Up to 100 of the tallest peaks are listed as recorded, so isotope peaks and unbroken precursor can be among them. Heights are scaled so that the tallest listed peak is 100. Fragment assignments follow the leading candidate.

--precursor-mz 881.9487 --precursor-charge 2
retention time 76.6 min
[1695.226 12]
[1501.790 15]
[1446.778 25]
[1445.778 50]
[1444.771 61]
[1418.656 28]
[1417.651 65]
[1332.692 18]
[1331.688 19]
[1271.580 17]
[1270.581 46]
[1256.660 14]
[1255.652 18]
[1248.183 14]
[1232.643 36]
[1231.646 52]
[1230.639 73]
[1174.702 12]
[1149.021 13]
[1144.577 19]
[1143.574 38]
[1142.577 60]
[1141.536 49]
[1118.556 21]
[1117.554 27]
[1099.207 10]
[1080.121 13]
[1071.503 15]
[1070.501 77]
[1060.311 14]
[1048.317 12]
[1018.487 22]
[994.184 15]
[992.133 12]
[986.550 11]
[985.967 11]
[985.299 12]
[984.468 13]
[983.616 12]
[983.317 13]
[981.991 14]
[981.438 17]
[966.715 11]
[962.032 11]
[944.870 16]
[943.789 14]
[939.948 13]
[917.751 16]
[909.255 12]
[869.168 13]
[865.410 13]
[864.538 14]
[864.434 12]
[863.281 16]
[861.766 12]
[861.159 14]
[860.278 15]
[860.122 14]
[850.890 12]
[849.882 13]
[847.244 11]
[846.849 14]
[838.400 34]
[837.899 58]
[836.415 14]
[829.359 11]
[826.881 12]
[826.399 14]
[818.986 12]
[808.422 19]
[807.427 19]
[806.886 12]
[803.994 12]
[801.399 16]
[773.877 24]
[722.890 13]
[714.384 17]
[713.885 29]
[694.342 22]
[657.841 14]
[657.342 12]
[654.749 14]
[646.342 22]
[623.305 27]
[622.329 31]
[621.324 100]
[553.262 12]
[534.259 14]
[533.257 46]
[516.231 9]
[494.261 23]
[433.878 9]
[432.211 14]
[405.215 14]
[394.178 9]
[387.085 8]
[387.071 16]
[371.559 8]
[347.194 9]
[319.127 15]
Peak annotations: y3 = 319.127 | y4 = 432.211 | y5-NH3 = 516.231 | y5 = 533.257 | y5 M+1 = 534.259 | b5 = 621.324 | b5 M+1 = 622.329 | y6 = 646.342 | b12-H2O^2 = 657.342 | b12-H2O^2 M+1 = 657.841 | b13-H2O^2 = 713.885 | b13-H2O^2 M+1 = 714.384 | b13^2 = 722.890 | b15^2 = 808.422 | b9 = 1018.487 | b10 = 1117.554 | b10 M+1 = 1118.556 | y11 = 1142.577 | y11 M+1 = 1143.574 | y11 M+2 = 1144.577 | b11 = 1230.639 | b11 M+1 = 1231.646 | b11 M+2 = 1232.643 | y12 = 1255.652 | y12 M+1 = 1256.660 | b12 = 1331.688 | b12 M+1 = 1332.692 | b13 = 1444.771 | b13 M+1 = 1445.778 | b13 M+2 = 1446.778 | b14 = 1501.790
Candidate: KSYELPDGQVITIGNE (prob. 99%)
Modified residues: none
Bond coverage: 9 of 15
Neutral mass: 1761.883 Da

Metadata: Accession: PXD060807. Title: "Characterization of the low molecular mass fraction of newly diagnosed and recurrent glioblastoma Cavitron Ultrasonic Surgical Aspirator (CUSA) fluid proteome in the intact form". The sample comes from Homo sapiens. CUSA fluid centrifuged and pooled; 50 µg protein diluted in 0.1% formic acid and filtered through a 10 kDa FASP device; filtrate lyophilized and analysed undigested by nanoLC C18, Orbitrap Elite positive ESI, top-20 CID DDA. Sample conditions: material: CUSA fluid from tumor core; clinical group: newly diagnosed glioblastoma; extract: <10 kDa filtrate, intact peptides (FASP); pooling: pooled across patients. Digestion enzyme: none used. MS/MS acquired on LTQ Orbitrap Elite.